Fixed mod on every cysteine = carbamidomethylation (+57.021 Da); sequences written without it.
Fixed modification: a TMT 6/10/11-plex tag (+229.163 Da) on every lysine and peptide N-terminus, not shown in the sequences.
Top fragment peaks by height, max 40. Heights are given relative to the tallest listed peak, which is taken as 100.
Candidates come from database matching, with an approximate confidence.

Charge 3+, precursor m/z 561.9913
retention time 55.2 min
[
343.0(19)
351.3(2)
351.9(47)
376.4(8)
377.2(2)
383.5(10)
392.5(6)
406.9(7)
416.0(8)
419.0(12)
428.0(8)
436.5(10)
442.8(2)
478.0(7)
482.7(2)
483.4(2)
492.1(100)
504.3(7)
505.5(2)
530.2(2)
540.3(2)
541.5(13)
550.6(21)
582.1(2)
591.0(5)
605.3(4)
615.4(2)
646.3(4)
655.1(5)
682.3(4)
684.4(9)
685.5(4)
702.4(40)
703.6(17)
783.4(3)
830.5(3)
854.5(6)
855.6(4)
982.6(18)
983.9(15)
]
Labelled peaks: {"y1 +K": 376.4, "y2 +Q": 504.3, "y3 +T": 605.3, "y4 +P": 702.4, "y4^2+": 351.9, "y5 +Q": 830.5, "y5^2+": 416.0, "b4": 682.3, "b5 +T": 783.4, "b5^2+": 392.5, "b6 +A": 854.5, "b6^2+": 428.0, "b7 +Q": 982.6, "b7^2+": 492.1, "b8^2+ +P": 540.3, "b9^2+ +T": 591.0, "b10^2+ +Q": 655.1, "y4-H2O": 684.4, "b5-H2O^2+": 383.5, "b6-H2O^2+": 419.0, "b7-H2O^2+": 482.7, "y1 M+1": 377.2, "y2 M+1": 505.5, "y4 M+1": 703.6, "b6 M+1": 855.6}
First choice: HALMTAQPTQK - 0.99
Monoisotopic mass: 1682.9544 Da; Protein: N-terminal acetyltransferase A complex auxiliary subunit NAA15 (PAPYR_9584, A0ABQ8UAQ7); Position in protein: 142-152; Species: Paratrimastix pyriformis; Measured neutral mass: 1682.952 Da; Order not fixed by the main ion series: H1-M4

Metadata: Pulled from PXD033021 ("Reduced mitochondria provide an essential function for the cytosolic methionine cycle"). Derived from Paratrimastix pyriformis. The sample: material: cells; tmt channels: differential centrifugation subcellular fractions (LOPIT). The digesting enzyme was trypsin. Instrument = Orbitrap Fusion; fragmentation = CID. The fragment scans are low resolution (about ±0.5 m/z).